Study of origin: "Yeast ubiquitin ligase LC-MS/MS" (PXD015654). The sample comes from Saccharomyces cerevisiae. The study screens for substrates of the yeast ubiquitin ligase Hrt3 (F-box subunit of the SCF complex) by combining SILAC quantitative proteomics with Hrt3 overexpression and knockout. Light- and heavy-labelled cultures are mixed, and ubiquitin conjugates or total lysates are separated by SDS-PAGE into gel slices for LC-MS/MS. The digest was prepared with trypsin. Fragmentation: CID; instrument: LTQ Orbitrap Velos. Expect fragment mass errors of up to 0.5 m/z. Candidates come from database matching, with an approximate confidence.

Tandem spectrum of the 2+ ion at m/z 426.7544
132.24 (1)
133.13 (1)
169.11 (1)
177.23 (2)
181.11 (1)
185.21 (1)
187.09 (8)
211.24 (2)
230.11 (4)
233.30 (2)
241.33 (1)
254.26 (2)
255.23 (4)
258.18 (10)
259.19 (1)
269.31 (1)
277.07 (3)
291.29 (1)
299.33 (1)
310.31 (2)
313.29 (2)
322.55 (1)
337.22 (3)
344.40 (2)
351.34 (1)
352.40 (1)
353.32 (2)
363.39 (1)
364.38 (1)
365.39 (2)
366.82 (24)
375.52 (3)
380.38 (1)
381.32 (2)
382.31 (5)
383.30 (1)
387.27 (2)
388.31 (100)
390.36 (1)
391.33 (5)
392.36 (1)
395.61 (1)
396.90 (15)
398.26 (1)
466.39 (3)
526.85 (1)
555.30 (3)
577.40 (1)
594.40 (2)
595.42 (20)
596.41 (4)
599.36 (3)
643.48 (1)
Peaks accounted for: 230.11 is a2, 258.18 is b2, 382.31 is y6-H2O 2+, 391.33 is y6 2+, 466.39 is y4, 595.42 is y5, 596.41 is y5 isotope, 599.36 is b5
Best candidate: AWEVLTK[Label:13C(6)] (very likely)
Elemental formula: C34[13C]6H63N9O11
Cleavages seen: 4 of 6
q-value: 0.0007
Source protein: Damage-control phosphatase YMR027W (YMR027W, Q04371)
Position in protein: 231-237
Species: Saccharomyces cerevisiae
Observed mass: 851.494 Da
Order not shown by the fragments: V4-L5, T6-K7